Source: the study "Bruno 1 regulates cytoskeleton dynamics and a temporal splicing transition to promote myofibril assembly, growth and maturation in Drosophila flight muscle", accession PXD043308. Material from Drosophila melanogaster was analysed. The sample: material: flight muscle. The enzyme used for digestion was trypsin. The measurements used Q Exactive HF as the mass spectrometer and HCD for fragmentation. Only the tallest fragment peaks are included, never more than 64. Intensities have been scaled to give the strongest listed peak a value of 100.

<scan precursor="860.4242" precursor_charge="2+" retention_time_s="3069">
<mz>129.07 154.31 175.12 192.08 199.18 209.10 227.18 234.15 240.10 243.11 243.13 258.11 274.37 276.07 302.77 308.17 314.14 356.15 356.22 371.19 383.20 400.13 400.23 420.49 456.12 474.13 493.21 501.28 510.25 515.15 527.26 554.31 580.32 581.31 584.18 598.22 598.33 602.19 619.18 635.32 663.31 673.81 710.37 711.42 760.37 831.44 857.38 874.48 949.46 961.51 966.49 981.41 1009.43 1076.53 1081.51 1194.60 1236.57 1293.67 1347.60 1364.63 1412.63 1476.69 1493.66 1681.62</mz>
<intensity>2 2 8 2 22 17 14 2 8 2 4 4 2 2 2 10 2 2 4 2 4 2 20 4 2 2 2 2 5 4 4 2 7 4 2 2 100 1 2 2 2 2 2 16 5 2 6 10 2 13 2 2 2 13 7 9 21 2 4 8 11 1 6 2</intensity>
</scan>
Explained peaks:
* 175.12 = y1
* 199.18 = a2
* 227.18 = b2
* 240.10 = int. EQ-18
* 243.13 = int. LE
* 258.11 = int. EQ
* 276.07 = int. C(cam)D
* 356.22 = b3
* 371.19 = int. LEQ
* 383.20 = y3-17
* 400.23 = y3
* 501.28 = y4
* 580.32 = y5-18
* 581.31 = y5-17
* 598.33 = y5
* 673.81 = y11-18(2+)
* 711.42 = y6
* 874.48 = y7
* 961.51 = y8
* 1009.43 = b8
* 1076.53 = y9
* 1236.57 = y10
* 1347.60 = y11-17
* 1364.63 = y11
* 1493.66 = y12
Best candidate: LLEQC(cam)DSYIPTPQR, probability 0.99
Mods: carbamidomethylation on C5; Matched intensity: 69%; Source protein: Elongation factor Tu, mitochondrial (mEFTu2, Q7K3V6); Protein's organism: Drosophila melanogaster; Precursor neutral mass: 1718.834 Da; Order taken from the database: P12-Q13
Apparently also in the isolation window: ANQNVIDQQSLFESK, 2+, precursor 860.93. Ions: y2 234.15, b3 314.14, b5 527.26, y6 710.37, y8 966.49, y9 1081.51, y10 1194.60, y11 1293.67